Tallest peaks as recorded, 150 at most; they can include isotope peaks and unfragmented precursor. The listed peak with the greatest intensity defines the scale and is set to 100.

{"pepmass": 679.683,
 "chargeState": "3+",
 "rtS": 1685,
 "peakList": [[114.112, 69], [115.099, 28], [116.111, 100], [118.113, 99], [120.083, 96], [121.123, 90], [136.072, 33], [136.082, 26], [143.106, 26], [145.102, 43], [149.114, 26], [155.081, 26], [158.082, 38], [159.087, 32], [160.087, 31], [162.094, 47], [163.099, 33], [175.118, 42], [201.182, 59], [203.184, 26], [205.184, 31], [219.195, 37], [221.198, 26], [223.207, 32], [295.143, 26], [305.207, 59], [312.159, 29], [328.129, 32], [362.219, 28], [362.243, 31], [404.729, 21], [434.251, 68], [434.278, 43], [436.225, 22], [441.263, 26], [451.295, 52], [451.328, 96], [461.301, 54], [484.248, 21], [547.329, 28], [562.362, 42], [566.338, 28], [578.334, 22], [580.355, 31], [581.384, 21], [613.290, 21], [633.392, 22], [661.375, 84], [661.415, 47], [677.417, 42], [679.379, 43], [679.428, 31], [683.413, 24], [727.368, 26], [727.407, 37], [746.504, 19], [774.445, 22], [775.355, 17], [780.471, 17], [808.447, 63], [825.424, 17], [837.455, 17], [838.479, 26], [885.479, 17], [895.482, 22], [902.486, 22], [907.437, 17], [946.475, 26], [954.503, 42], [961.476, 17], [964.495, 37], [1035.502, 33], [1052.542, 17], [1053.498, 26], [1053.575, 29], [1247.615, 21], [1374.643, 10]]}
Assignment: (itraq8)-ELNFSSAEQM(ox)EK(itraq8) (confident, 99%)
Mods: an iTRAQ 8-plex tag on the N-terminus, oxidation on M10 and an iTRAQ 8-plex tag on K12
Formula: C73[13C]14H141N21[15N]2O30S
Theoretical neutral mass: 2036.0346 Da
Intensity explained: 27%
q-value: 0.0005
Assigned peaks: tag reporter 116.111; tag reporter 118.113; b3 661.375; tag reporter 114.112; b1 434.251; b4 808.447; tag ion 305.207; b6-H2O 964.495; y3 727.407; y2 580.355; b2 547.329; a3 633.392; b5 895.482; y5-NH3^2 484.248; y4-H2O 837.455

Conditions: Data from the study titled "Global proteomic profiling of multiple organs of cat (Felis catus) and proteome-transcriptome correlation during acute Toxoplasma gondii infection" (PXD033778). organism=Felis catus. Experimental condition: time: 7 days post-infection. Protein digestion was performed with trypsin. The data come from TripleTOF 5600.